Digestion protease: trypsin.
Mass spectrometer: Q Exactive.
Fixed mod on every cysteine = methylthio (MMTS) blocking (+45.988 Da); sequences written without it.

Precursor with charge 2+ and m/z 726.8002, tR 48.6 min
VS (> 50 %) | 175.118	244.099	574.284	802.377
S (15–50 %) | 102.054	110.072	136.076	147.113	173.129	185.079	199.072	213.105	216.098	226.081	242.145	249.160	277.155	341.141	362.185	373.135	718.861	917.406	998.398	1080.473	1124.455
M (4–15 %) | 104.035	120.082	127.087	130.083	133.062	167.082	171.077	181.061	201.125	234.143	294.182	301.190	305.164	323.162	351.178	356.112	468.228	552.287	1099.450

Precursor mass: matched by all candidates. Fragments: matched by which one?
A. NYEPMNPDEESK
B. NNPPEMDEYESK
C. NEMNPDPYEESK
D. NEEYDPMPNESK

Best fit: D

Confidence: almost certain
What each peak is: y5 at 574.28; y7 at 802.38; b3 at 373.14; a2 at 216.10; immonium Y at 136.08; y8 at 917.41; b2-H2O at 226.08; immonium E at 102.05; y1 at 147.11; y9 at 1080.47; y2 at 234.14; b3-NH3 at 356.11